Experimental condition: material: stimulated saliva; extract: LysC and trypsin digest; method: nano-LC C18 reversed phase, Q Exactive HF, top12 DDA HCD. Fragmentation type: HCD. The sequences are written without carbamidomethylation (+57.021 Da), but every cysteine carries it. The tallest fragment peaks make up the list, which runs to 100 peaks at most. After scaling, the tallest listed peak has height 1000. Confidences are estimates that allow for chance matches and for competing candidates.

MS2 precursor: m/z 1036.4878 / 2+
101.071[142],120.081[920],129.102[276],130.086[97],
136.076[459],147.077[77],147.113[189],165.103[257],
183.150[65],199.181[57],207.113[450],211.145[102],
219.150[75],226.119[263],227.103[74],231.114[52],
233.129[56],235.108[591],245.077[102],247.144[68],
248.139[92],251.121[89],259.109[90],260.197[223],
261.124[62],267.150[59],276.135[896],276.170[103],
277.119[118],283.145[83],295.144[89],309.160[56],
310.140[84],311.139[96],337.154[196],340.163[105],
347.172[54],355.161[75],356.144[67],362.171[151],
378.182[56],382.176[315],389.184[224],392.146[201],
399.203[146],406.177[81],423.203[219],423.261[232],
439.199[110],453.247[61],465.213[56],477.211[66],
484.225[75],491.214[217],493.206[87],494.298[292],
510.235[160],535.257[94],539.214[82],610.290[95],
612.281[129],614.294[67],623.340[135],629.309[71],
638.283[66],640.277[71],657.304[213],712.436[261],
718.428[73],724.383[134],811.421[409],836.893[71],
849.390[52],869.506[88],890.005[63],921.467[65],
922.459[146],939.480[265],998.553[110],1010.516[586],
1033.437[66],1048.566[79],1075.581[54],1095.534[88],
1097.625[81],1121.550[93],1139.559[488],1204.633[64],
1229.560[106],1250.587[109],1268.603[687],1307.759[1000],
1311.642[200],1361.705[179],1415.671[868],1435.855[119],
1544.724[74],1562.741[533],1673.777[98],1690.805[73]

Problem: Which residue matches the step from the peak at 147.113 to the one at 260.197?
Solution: gap=113.084; residue=leucine or isoleucine (L/I); residue mass=113.084

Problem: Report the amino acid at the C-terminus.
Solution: Lysine (K).

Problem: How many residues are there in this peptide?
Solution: Residues: 17.

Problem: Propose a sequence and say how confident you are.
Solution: AYFQFFEEAQSTEAYLK, 0.99

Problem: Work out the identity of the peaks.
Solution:
| m/z | ion |
|---|---|
| 147.113 | y1 |
| 260.197 | y2 |
| 423.261 | y3 |
| 494.298 | y4 |
| 623.340 | y5 |
| 724.383 | y6 |
| 811.421 | y7 |
| 939.480 | y8 |
| 1010.516 | y9 |
| 1139.559 | y10 |
| 1268.603 | y11 |
| 1415.671 | y12 |
| 1562.741 | y13 |
| 1690.805 | y14 |
| 235.108 | b2 |
| 382.176 | b3 |
| 510.235 | b4 |
| 657.304 | b5 |
| 129.102 | y1-H2O |
| 130.086 | y1-NH3 |
| 921.467 | y8-H2O |
| 922.459 | y8-NH3 |
| 1121.550 | y10-H2O |
| 1250.587 | y11-H2O |
| 1544.724 | y13-H2O |
| 1673.777 | y14-NH3 |
| 836.893 | y14-H2O(2+) |
| 493.206 | b4-NH3 |
| 640.277 | b5-NH3 |
| 207.113 | a2 |
| 629.309 | a5 |
| 248.139 | int FQ-CO |
| 259.109 | int FE-H2O |
| 267.150 | int FF-CO |
| 276.135 | int FQ |
| 277.119 | int FE |
| 283.145 | int YF-CO |
| 295.144 | int FF |
| 311.139 | int YF |
| 423.203 | int FQF |
| 439.199 | int YFQ |
| 101.071 | imm(Q) |
| 120.081 | imm(F) |
| 136.076 | imm(Y) |

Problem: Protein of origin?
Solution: Desmoplakin (DSP, P15924), residues 377 to 393.

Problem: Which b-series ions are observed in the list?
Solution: b2, b3, b4 and b5.

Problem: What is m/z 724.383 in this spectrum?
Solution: Ion: y6. m/z: 724.383. Corresponds to the last 6 residues (TEAYLK), charge 1+.

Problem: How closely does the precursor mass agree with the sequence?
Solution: From the calculated m/z, 1036.4860, an error of +1.7 ppm follows.